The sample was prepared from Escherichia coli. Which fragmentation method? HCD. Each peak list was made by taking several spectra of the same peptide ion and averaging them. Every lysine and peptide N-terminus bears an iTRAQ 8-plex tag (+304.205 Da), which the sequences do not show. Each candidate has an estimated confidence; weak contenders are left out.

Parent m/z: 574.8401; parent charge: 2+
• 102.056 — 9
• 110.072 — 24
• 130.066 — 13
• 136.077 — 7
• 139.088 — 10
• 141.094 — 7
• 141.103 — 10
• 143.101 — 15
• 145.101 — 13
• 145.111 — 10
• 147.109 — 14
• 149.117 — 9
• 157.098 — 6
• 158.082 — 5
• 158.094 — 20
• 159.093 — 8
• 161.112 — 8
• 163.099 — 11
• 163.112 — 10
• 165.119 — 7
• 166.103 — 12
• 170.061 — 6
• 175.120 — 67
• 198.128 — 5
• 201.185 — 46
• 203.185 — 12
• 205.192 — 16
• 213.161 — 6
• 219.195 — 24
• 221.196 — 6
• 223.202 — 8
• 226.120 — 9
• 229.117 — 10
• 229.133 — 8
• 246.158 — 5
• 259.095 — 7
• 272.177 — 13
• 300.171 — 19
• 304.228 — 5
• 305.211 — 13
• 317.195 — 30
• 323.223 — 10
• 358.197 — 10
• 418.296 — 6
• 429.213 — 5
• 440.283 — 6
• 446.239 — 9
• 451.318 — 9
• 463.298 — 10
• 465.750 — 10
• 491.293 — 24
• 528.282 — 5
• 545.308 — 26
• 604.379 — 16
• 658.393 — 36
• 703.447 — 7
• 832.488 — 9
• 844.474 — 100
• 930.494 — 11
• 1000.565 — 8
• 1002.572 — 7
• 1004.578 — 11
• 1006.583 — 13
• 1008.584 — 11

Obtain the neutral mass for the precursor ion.
First m/z − 1.00728, then × 2: 1147.666 Da.

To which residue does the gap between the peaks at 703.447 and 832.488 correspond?
The gap is 129.041, which matches glutamate (E), residue mass 129.043.

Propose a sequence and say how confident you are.
1. WIVEAAR (confidence 0.99)

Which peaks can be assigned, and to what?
{"102.056": "Imm-E", "158.094": "y1-NH3", "159.093": "Imm-W", "175.120": "y1", "229.133": "y2-NH3", "246.158": "y2", "300.171": "y3-NH3", "305.211": "intact tag", "317.195": "y3", "429.213": "y4-NH3", "446.239": "y4", "463.298": "a1", "491.293": "b1", "528.282": "y5-NH3", "545.308": "y5", "604.379": "b2", "658.393": "y6", "703.447": "b3", "832.488": "b4"}